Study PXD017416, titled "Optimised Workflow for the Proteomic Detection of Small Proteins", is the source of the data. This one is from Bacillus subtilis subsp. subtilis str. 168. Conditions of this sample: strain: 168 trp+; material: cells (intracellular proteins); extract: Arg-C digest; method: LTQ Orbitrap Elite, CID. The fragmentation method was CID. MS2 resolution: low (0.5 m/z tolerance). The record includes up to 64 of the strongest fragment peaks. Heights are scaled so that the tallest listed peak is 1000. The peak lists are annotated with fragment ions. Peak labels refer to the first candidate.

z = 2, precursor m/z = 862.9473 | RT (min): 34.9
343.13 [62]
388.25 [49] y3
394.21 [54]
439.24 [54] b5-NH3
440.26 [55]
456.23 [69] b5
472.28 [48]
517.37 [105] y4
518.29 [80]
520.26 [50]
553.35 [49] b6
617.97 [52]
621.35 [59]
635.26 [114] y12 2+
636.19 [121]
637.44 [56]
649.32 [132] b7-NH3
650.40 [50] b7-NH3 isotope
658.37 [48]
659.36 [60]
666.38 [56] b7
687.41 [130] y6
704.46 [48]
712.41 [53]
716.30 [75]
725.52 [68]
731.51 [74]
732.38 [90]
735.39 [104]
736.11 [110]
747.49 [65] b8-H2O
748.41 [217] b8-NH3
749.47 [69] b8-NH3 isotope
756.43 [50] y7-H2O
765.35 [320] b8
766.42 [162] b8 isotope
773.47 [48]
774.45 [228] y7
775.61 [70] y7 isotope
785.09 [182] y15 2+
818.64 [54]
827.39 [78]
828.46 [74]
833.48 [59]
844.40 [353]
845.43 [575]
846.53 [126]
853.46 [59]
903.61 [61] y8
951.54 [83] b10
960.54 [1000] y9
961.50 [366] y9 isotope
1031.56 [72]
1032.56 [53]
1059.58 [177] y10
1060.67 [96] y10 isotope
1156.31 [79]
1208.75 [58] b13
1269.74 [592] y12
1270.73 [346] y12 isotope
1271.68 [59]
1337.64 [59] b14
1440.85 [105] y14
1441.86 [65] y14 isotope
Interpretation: GVQGNPLVGESGLEVNR (near certain, 99%)
Modifications: none
Elemental formula: C72H121N23O26
Calculated monoisotopic mass: 1723.8853 Da
Error: -3.1 ppm
Intensity explained: 63%
Cleavages seen: 11 of 16
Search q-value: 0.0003
Protein match: NADH dehydrogenase-like protein YjlD (yjlD, P80861)
Organism: Bacillus subtilis
Observed mass: 1723.880 Da
Peptide ends: one end was not made by the enzyme
Order taken from the database: G1-V2, G4-N5, G12-L13, V15-R17